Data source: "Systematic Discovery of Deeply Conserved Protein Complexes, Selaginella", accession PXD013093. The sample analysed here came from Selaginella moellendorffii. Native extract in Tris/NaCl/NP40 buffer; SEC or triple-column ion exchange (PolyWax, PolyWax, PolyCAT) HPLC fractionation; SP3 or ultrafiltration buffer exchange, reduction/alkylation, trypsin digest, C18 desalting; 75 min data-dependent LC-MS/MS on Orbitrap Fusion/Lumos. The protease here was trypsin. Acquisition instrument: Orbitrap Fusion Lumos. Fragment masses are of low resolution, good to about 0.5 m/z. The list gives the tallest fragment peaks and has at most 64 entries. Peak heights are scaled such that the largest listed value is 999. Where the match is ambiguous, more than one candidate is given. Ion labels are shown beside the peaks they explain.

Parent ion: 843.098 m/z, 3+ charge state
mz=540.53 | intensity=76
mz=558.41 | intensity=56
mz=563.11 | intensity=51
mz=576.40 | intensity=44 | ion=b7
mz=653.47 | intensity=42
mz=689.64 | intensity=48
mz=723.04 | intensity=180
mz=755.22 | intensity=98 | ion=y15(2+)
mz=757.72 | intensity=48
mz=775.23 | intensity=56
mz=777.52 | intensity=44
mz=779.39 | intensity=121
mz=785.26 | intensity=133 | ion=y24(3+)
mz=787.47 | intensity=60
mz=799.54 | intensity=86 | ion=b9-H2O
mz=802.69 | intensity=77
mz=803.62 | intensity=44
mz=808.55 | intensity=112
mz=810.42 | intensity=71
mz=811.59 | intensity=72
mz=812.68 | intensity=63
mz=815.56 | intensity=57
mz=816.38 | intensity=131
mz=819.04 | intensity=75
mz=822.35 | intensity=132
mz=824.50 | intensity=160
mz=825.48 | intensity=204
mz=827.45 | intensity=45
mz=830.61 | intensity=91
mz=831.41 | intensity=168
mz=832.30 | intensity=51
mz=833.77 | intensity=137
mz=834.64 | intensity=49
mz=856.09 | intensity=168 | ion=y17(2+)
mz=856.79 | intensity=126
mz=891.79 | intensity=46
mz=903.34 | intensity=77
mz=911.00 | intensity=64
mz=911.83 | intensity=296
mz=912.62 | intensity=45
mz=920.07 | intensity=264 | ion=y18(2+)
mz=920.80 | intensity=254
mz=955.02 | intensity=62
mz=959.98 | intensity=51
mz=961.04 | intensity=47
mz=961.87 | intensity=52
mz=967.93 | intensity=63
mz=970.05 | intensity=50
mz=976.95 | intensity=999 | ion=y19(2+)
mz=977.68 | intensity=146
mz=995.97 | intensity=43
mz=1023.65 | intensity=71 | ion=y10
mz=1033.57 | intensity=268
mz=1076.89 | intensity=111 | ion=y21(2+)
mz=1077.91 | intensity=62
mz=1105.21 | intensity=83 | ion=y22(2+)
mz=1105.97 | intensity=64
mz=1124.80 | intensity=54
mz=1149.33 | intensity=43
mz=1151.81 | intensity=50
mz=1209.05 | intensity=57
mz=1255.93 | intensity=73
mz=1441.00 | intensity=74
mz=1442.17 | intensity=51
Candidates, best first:
#1 SSGSGSIIQSDGTILTNAHVVAEAGR (very likely, 90%)
Modified residues: none; Backbone bonds with an ion: 8 of 25; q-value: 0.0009; Observed mass: 2526.272 Da; Order not fixed by the main ion series: G3-S4, S6-I7, S10-D11, G12-T16, N17-R26